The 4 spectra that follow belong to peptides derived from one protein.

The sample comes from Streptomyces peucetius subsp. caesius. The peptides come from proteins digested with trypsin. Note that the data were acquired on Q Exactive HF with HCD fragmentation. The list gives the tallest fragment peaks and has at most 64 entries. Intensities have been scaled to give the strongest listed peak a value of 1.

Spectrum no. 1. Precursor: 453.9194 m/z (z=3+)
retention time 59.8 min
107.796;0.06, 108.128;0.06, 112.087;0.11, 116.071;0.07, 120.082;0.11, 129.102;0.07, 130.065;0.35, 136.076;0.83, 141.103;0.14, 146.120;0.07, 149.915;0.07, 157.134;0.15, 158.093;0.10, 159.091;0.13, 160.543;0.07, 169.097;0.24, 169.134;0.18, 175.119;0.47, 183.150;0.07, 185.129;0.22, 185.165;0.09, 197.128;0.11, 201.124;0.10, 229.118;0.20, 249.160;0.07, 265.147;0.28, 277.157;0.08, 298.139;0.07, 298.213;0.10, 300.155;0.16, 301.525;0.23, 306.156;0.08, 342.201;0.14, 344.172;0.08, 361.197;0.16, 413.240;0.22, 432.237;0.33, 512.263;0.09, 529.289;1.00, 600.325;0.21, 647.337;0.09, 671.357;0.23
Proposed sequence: LALDLYAAPAWR, 99%
Identified fragments: {"112.087": "imm(R-NH3)", "136.076": "imm(Y)", "141.103": "int. AP-CO", "157.134": "a2", "158.093": "y1-NH3", "159.091": "imm(W)", "169.097": "int. AP", "175.119": "y1", "185.129": "b2", "201.124": "int. LD-CO", "229.118": "int. LD", "249.160": "int. LY-CO", "265.147": "y4^2", "277.157": "int. LY", "298.213": "b3", "300.155": "int. ALD", "342.201": "int. LDL", "344.172": "y2-NH3", "361.197": "y2", "413.240": "b4", "432.237": "y3", "512.263": "y4-NH3", "529.289": "y4", "600.325": "y5", "671.357": "y6"}

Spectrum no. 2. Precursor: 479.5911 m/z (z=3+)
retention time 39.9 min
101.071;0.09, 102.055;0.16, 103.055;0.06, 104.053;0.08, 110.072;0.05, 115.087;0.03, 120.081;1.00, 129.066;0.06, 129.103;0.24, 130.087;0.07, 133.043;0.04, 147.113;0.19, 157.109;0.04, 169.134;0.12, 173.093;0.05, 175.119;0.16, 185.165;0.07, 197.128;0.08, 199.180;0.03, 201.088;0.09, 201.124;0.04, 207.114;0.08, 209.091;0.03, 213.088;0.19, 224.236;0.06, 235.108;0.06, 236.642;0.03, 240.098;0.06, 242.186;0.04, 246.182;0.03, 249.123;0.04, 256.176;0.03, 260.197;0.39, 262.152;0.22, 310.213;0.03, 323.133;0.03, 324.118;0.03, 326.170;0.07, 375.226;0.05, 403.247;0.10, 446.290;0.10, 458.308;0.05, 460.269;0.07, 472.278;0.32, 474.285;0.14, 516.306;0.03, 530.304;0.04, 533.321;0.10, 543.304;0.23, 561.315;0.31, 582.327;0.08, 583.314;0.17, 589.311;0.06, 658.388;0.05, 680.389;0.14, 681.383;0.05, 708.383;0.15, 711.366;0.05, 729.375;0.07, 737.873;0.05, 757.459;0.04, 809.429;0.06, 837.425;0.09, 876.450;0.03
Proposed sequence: RVFASFEQPDLK, 99%
Identified fragments: {"101.071": "imm(Q)", "102.055": "imm(E)", "120.081": "imm(F)", "129.103": "y1-H2O", "130.087": "y1-NH3", "147.113": "y1", "207.114": "int. SF-CO", "213.088": "int. PD", "235.108": "int. SF", "236.642": "y4^2", "242.186": "y2-H2O", "256.176": "b2", "260.197": "y2", "326.170": "int. PDL", "375.226": "y3", "403.247": "b3", "446.290": "a4", "472.278": "y4", "474.285": "b4", "533.321": "a5", "543.304": "b5-H2O", "561.315": "b5", "582.327": "y5-H2O", "583.314": "y5-NH3", "680.389": "a6", "708.383": "b6", "711.366": "y6-H2O", "729.375": "y6", "809.429": "a7", "837.425": "b7", "876.450": "y7"}

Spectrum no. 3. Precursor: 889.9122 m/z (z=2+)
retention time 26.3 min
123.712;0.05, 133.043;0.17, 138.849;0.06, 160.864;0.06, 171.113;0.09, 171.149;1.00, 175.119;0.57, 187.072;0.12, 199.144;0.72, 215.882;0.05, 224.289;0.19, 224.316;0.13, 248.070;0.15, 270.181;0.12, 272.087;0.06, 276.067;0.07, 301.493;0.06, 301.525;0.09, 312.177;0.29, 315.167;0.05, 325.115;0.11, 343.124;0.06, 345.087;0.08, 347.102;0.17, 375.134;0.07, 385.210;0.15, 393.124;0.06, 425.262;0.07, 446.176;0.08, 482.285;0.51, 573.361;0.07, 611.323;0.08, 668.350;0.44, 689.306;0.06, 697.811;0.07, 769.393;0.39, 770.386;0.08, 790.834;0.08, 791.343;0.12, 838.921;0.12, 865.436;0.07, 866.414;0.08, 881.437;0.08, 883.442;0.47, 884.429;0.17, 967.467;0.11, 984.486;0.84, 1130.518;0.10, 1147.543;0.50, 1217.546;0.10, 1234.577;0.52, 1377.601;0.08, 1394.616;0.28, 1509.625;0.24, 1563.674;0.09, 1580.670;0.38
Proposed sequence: VVADC[+57.0215]SYTNTGEGLHR, 99%
Identified fragments: {"133.043": "imm(C(cam))", "171.113": "int. VA", "171.149": "a2", "175.119": "y1", "187.072": "int. AD", "199.144": "b2", "248.070": "int. C[+57.0215]S", "270.181": "b3", "276.067": "int. DC[+57.0215]", "312.177": "y2", "347.102": "int. ADC[+57.0215]", "385.210": "b4", "425.262": "y3", "482.285": "y4", "611.323": "y5", "668.350": "y6", "689.306": "y12-NH3^2", "697.811": "y12^2", "769.393": "y7", "790.834": "y14^2", "865.436": "y8-H2O", "866.414": "y8-NH3", "883.442": "y8", "967.467": "y9-NH3", "984.486": "y9", "1130.518": "y10-NH3", "1147.543": "y10", "1217.546": "y11-NH3", "1234.577": "y11", "1377.601": "y12-NH3", "1394.616": "y12", "1509.625": "y13", "1563.674": "y14-NH3", "1580.670": "y14"}

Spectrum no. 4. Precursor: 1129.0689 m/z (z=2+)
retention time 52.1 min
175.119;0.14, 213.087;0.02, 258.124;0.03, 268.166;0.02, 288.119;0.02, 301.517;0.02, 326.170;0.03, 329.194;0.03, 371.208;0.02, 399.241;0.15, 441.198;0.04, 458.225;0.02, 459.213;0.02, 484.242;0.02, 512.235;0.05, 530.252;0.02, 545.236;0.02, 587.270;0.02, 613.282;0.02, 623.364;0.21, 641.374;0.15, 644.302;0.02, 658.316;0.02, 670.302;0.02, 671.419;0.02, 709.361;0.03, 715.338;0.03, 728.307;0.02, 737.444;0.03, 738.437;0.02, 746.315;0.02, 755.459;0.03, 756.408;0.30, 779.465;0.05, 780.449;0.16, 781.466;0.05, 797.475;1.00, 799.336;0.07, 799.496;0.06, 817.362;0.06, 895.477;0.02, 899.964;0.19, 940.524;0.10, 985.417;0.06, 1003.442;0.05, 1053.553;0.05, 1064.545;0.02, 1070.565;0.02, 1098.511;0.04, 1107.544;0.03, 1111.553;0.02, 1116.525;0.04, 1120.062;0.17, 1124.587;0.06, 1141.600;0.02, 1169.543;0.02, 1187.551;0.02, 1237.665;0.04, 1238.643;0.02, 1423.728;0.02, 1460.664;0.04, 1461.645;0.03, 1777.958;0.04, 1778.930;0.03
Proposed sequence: ETLDATDAWLASADPNAALRR, 99%
Identified fragments: {"175.119": "y1", "213.087": "b2-H2O", "258.124": "int. AW", "288.119": "int. DAT", "326.170": "b3-H2O", "371.208": "int. AWL", "441.198": "b4-H2O", "459.213": "b4", "512.235": "b5-H2O", "530.252": "b5", "613.282": "b6-H2O", "623.364": "int. PNAALR", "728.307": "b7-H2O", "746.315": "b7", "756.408": "y14^2", "780.449": "y7-NH3", "797.475": "y7", "799.336": "b8-H2O", "817.362": "b8", "895.477": "y8-NH3", "899.964": "y17^2", "985.417": "b9-H2O", "1003.442": "b9", "1053.553": "y10-NH3", "1064.545": "y20^2", "1070.565": "y10", "1098.511": "b10-H2O", "1116.525": "b10", "1120.062": "precursor-H2O^2", "1124.587": "y11-NH3", "1141.600": "y11", "1169.543": "b11-H2O", "1187.551": "b11", "1237.665": "y12-NH3", "1423.728": "y13-NH3", "1460.664": "b14"}

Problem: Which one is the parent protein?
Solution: Aminopeptidase N (pepN, A0ABY6I568).

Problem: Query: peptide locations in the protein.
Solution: VVADCSYTNTGEGLHR (99-114), RVFASFEQPDLK (136-147), LALDLYAAPAWR (617-628), ETLDATDAWLASADPNAALRR (813-833).

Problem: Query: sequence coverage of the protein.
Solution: They account for 61 of the protein's 856 residues (7%).